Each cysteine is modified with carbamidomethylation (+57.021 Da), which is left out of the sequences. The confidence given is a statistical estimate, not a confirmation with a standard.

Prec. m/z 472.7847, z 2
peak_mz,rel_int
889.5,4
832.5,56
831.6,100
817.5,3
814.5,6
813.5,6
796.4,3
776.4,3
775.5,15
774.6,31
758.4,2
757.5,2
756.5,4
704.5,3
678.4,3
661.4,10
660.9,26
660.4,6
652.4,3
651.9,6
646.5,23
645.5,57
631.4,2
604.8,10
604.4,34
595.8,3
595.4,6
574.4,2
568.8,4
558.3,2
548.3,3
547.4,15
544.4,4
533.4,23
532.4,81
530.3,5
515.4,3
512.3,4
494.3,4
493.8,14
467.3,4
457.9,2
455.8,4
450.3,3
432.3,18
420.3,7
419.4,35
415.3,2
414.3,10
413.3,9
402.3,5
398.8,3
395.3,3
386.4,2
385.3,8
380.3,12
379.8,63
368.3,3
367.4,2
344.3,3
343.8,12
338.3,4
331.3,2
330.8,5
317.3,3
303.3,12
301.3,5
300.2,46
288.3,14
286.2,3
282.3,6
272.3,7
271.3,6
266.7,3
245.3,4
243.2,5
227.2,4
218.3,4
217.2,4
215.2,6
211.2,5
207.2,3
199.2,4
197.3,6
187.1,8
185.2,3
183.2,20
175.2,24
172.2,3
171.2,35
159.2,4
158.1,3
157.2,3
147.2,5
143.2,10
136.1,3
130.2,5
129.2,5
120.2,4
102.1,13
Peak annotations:
y1: 175.2
y2: 288.3
y3: 419.4
y4: 532.4
y5: 645.5
y6: 774.6
y7: 831.6
b2: 171.2
b3: 300.2
b4: 413.3
y1-H2O: 157.2
y1-NH3: 158.1
y2-NH3: 271.3
y3-NH3: 402.3
y4-NH3: 515.4
y6-H2O: 756.5
y7-H2O: 813.5
b3-H2O: 282.3
b4-H2O: 395.3
a2: 143.2
a3: 272.3
y3 13C: 420.3
y4 13C: 533.4
y5 13C: 646.5
y6 13C: 775.5
y7 13C: 832.5
Ranking:
- LGEILMLR	99%
Modified residues: none
Error: +2.5 ppm
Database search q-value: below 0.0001
Source protein: Small ribosomal subunit protein eS28 (rps28e, A9A2Z4)
Protein positions: 53-60
Residues whose order the peaks leave open: none

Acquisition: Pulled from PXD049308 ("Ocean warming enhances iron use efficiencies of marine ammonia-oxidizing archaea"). Organism: Nitrosopumilus maritimus SCM1. The study asks how growth temperature and iron availability interact to shape iron requirements and iron use efficiency in the marine ammonia-oxidizing archaeon Nitrosopumilus maritimus SCM1. Cultures were grown at 23, 27 and 32 °C under low-iron (250 nM) and high-iron (1.25 µM) conditions, and whole-cell proteomes were compared. Sample details: strain: SCM1; material: whole cells; medium: trace metal clean medium with 1 mM ammonia. Protease used: trypsin. Source instrument: Orbitrap Fusion. Expect fragment mass errors of up to 0.5 m/z.